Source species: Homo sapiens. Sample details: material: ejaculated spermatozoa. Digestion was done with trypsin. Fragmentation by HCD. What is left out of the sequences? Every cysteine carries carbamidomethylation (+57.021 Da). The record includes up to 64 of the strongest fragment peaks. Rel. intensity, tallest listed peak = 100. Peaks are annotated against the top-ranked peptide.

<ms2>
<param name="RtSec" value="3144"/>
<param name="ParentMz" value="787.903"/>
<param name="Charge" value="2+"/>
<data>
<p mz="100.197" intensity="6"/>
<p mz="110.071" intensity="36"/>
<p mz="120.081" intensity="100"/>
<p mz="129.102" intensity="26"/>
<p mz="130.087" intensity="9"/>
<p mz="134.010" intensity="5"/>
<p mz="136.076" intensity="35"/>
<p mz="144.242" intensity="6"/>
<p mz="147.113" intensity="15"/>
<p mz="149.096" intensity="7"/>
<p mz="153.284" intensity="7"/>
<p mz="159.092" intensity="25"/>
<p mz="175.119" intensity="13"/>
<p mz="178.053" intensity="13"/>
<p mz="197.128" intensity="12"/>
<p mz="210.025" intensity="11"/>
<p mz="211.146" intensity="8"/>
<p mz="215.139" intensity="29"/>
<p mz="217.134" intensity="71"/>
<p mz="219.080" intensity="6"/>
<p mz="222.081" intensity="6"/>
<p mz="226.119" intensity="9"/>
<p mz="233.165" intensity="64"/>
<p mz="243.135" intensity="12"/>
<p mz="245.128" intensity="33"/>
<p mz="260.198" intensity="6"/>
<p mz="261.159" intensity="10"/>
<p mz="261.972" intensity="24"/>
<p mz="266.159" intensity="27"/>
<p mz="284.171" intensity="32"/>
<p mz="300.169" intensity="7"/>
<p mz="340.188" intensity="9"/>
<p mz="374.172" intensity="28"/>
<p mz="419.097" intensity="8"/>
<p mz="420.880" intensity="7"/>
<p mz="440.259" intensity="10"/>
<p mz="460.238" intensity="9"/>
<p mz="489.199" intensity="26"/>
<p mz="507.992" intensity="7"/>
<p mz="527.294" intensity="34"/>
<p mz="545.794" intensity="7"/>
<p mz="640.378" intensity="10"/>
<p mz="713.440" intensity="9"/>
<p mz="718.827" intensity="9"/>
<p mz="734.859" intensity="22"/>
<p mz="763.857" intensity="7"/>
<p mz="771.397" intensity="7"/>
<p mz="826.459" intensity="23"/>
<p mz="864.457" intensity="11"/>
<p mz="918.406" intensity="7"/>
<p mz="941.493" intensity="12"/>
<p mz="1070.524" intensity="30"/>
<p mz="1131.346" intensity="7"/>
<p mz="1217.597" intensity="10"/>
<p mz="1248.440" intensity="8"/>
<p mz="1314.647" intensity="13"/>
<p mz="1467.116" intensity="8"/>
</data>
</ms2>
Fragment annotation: y1 +K at 147.113, y2 +H at 284.171, y4 +GV at 440.259, y5 +S at 527.294, y6 +I at 640.378, y7 +W at 826.459, y8 +D at 941.493, y9 +E at 1070.524, y10 +F at 1217.597, y11 +P at 1314.647, b2 +FI at 261.159, y1-18 at 129.102, y1-17 at 130.087, y2-18 at 266.159, a2 at 233.165, int. IP at 211.146, int. PF-28 at 217.134, int. PF at 245.128, int. WI at 300.169, int. PFE at 374.172, int. PFED at 489.199, imm(H) at 110.071, imm(F) at 120.081, imm(W) at 159.092
Peptide candidates:
- FIPFEDWISGVHK - 99%
Molecular formula: C77H107N17O19
Calculated mass: 1573.7929 Da
Intensity explained: 65%
From protein: Cation channel sperm-associated auxiliary subunit beta (CATSPERB, Q9H7T0)
Observed mass: 1573.791 Da
Stretches of unproven order: F1-I2, G10-V11